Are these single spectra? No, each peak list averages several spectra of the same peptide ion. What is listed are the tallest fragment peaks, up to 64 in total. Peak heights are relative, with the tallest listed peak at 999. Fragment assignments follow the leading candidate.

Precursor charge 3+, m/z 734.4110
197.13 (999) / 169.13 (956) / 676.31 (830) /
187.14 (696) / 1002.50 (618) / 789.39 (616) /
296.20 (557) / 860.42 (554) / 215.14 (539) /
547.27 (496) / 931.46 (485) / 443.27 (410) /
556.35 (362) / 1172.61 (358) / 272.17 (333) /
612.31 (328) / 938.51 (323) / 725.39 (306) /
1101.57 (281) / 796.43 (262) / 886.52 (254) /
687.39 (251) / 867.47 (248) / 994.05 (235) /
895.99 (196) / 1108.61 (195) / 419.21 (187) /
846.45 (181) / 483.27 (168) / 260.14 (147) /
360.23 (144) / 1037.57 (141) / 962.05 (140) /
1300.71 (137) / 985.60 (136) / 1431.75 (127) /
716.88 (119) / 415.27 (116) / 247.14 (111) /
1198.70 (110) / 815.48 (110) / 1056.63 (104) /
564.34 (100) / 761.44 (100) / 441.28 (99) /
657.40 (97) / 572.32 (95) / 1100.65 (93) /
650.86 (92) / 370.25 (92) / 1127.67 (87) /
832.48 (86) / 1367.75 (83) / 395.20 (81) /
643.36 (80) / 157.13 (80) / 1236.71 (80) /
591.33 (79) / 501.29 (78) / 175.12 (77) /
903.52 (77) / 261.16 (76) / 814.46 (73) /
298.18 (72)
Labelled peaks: 197.13 b2-H2O | 676.31 y5 | 187.14 a2 | 1002.50 y9 | 789.39 y6 | 296.20 PVV internal | 860.42 y7 | 215.14 b2 | 547.27 y4 | 931.46 y8 | 443.27 PVVF internal | 556.35 PVVFI internal | 1172.61 y11 | 272.17 y2 | 612.31 y5-CH4SO | 938.51 y9-CH4SO | 725.39 y6-CH4SO | 1101.57 y10 | 796.43 y7-CH4SO | 687.39 PVVFIM internal | 867.47 y8-CH4SO | 994.05 y18(2+) | 895.99 y16(2+) | 1108.61 y11-CH4SO | 419.21 y3 | 846.45 y15(2+) | 483.27 y4-CH4SO | 260.14 MK internal | 360.23 VFI internal | 1037.57 y10-CH4SO | 962.05 y18-CH4SO(2+) | 1300.71 y12 | 1431.75 y13 | 247.14 VF internal | 657.40 b6 | 1100.65 b10 | 650.86 y12(2+) | 370.25 KAVA internal | 1367.75 y13-CH4SO | 395.20 y6(2+) | 1236.71 y12-CH4SO | 175.12 y1 | 261.16 FI internal | 814.46 y15-CH4SO(2+) | 298.18 TPV internal
Assignment: ITPVVFIMKAVAAALEQM[+15.9949]PR, probability 0.99
Modifications: oxidation on M18
Molecular formula: C100H169N25O26S2
Monoisotopic mass: 2200.2112 Da
Backbone bonds with an ion: 17 of 19
Organism: Escherichia coli

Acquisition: Organism: Escherichia coli. The fragments were produced by HCD.